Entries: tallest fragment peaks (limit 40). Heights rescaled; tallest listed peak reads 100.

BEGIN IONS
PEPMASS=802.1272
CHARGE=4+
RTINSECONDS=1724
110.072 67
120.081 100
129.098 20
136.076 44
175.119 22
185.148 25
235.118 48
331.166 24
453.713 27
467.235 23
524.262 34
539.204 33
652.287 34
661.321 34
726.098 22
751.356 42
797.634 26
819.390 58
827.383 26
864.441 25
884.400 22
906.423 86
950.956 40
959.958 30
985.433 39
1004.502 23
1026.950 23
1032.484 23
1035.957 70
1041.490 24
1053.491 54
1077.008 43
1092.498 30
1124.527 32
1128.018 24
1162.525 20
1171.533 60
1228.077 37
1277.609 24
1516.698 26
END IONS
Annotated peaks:
175.119 → y1
524.262 → y3
661.321 → y4
331.166 → y4 2+
819.390 → y6
906.423 → y7
453.713 → y7 2+
1053.491 → y8
1124.527 → y9
1516.698 → y13
827.383 → y14 2+
884.400 → y15 2+
985.433 → y17 2+
1035.957 → y18 2+
1092.498 → y19 2+
1128.018 → y20 2+
1171.533 → y21 2+
1228.077 → y22 2+
1277.609 → y23 2+
539.204 → b4
652.287 → b5
751.356 → b6
864.441 → b7
959.958 → b18 2+
1041.490 → b19 2+
1077.008 → b20 2+
1026.950 → y18-H2O 2+
1162.525 → y21-H2O 2+
467.235 → b8-H2O 2+
1004.502 → b9-H2O
950.956 → b18-H2O 2+
1032.484 → b19-H2O 2+
110.072 → imm. H
120.081 → imm. F
136.076 → imm. Y
Assignment: C(+57.02)SPH(+57.02)LVLSALTSDNHGATYAFSGTHYWR - moderate / (+57.02)-C(+57.02)SPHLVLSALTSDNHGATYAFSGTHYWR - very low
Positional isomers that this scan does not fully resolve.

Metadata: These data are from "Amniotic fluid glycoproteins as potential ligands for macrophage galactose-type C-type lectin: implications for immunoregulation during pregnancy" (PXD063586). Source organism: Homo sapiens. The sample: material: amniotic fluid. Cleavage enzyme: trypsin. Data acquired on Orbitrap Exploris 480.